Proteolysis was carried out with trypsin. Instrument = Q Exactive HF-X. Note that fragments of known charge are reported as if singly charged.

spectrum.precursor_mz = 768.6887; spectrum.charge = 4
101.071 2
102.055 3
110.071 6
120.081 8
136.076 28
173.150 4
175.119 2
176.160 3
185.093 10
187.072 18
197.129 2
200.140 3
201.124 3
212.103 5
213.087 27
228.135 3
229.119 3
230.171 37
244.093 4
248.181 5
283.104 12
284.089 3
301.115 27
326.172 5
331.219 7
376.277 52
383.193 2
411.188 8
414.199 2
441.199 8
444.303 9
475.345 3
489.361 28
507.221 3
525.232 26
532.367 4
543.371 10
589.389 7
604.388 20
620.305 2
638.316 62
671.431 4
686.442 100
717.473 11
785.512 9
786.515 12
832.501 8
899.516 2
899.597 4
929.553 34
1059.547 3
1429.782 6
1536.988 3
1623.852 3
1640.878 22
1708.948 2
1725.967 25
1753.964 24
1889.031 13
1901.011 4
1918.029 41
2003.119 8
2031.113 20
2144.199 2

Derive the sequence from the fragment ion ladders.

The precursor ion (m/z 768.6887, charge 4+) has a neutral mass of 3070.726 Da.

Reading the y ions from the C-terminus, with water plus a proton (19.018) as the start:
y1 376.277: +357.259 = K(+229.16)
y2 489.361: +113.084 = L/I
y3 604.388: +115.027 = D
y4 717.473: +113.085 = L/I
y5 832.501: +115.028 = D
y6 929.553: +97.052 = P
Gap between the last y ion and the whole peptide (MH+): 2142.18 = residues not identified by this step

b series (read from the N-terminus; start 1.007, a proton):
b1 331.219: +330.212 = T with the terminal +229.16
b2 444.303: +113.084 = L/I
b3 543.371: +99.068 = V
b4 671.431: +128.060 = Q
b6 899.516: +228.085 = a gap, perhaps M + P, or N + N
b7 1059.547: +160.031 = C(+57.02)
b? 1429.782: +370.235 = residues not identified by this step
b? 1640.878: +211.096 = a gap, perhaps N + P
b? 1753.964: +113.086 = L/I

Across the two ladders, b 1753.964 to the complement of y 929.553: 389.22 = residues not identified by this step

Partial sequence: (tmt)-TLVQ[228.085]C(cam)[370.235][211.096]L[389.22]PDLDLK(tmt). I and L are not distinguished.

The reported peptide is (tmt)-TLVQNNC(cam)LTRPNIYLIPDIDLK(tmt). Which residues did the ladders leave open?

The gap of 228.085 is NN, calculated 228.086.
The gap of 370.235 is LTR, calculated 370.233.
The gap of 211.096 is PN, calculated 211.096.
The gap of 389.22 is YLI, calculated 389.231.
The peptide's calculated mass is 3070.725 Da.

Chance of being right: 0.99
Identified fragments: 376.28: y1, 230.17: tag ion, 929.55: y6, 489.36: y2, 136.08: imm Y, 1725.97: a13, 1753.96: b13, 1640.88: b12, 604.39: y3, 717.47: y4, 543.37: b3, 444.30: b2, 832.50: y5, 441.20: int(PDID), 331.22: b1, 1429.78: b10, 326.17: int(IPD), 671.43: b4, 1623.85: b12-NH3, 1059.55: b7, 101.07: imm Q, 899.52: b6